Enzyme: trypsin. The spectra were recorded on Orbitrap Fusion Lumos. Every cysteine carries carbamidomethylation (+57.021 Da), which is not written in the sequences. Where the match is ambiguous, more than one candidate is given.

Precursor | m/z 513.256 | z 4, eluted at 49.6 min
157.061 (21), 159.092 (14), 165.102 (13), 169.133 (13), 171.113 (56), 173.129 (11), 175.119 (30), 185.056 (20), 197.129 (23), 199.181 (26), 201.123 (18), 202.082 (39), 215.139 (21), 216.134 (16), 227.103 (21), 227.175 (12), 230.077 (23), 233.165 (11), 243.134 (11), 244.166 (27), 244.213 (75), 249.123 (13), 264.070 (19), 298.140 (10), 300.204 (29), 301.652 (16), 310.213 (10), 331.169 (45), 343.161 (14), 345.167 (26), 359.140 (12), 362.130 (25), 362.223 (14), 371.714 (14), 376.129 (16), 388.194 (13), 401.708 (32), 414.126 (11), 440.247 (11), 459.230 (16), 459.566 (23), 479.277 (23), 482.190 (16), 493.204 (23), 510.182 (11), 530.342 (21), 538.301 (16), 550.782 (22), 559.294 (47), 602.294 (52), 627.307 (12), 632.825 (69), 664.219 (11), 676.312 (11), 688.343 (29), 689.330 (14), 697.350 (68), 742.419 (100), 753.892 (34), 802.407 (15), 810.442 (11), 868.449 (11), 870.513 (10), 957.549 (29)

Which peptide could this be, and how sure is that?
SNNDLIEFCSKPDNLKR
Match probability: 99%

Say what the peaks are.
y_1 (175.119), y_4 (530.342), y_6 (742.419), y_6(2+) (371.714), y_7 (870.513), y_8 (957.549), y_8(2+) (479.277), y_9(2+) (559.294), y_10(2+) (632.825), y_11(2+) (697.350), y_12(2+) (753.892), b_2 (202.082), y_9-NH3(2+) (550.782), y_11-H2O(2+) (688.343), b_2-NH3 (185.056), b_4-NH3 (414.126), NDL internal (343.161)

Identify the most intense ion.
What appears at m/z 742.419 is y_6, namely the last 6 residues (PDNLKR), charge 1+.

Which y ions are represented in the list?
y1, y4, y6, y7, y8, y9, y10, y11 and y12.

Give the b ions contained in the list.
b2.